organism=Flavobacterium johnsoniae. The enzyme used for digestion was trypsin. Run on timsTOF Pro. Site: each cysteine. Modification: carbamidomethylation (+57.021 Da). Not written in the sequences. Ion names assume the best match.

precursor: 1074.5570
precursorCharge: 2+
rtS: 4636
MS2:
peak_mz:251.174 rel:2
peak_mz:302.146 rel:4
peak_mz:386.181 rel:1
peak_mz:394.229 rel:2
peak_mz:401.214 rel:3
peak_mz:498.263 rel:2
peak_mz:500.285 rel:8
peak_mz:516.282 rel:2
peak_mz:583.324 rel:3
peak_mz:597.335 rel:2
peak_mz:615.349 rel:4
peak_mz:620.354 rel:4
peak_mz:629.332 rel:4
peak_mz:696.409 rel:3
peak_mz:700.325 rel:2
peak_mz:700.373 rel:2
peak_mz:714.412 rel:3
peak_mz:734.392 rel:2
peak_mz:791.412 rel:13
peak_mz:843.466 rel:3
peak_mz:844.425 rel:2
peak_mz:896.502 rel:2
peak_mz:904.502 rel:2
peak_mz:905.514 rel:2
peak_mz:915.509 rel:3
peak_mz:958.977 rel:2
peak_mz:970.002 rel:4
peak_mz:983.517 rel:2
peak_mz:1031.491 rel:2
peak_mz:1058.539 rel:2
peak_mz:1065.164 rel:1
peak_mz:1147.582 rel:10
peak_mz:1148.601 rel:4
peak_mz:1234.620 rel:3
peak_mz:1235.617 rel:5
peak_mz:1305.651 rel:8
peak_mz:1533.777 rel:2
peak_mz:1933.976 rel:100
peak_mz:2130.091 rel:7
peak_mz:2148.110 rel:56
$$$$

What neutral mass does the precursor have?
The neutral mass is 2147.099 Da, from (m/z − 1.00728) × 2.

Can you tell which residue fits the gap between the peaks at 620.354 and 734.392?
Taking the difference yields 114.038, in agreement with asparagine (N), residue mass 114.043.

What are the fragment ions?
y5+ at 620.354 | y6+ +N at 734.392 | y7+ +G at 791.412 | y8+ +I at 904.502 | y11+ +GGE at 1147.582 | y12+ +S at 1234.620 | y13+ +A at 1305.651 | y15+ +VE at 1533.777 | y19+ at 1933.976 | b5+ at 516.282 | b6+ +V at 615.349 | b7+ +V at 714.412 | b8+ +E at 843.466 | b11+ +ASG at 1058.539 | y19-NH3++ at 958.977 | b5-H2O+ at 498.263 | b6-H2O+ at 597.335 | b7-H2O+ at 696.409 | b9-H2O+ at 896.502 | b10-H2O+ at 983.517 | precursor+ at 2148.110 | int(PGFVV) at 500.285 | int(PGFVVE) at 629.332

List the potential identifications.
TIPGFVVEASGGEIGNNLFAR
P(correct): 99%
Close rivals: none

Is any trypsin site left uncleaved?
Zero missed sites.

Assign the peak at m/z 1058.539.
m/z 1058.539 is due to b11+, that is, the first 11 residues (TIPGFVVEASG), charge 1+.

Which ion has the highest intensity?
m/z 1933.976 corresponds to y19+, i.e. the last 19 residues (PGFVVEASGGEIGNNLFAR), charge 1+.

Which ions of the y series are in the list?
y5, y6, y7, y8, y11, y12, y13, y15 and y19.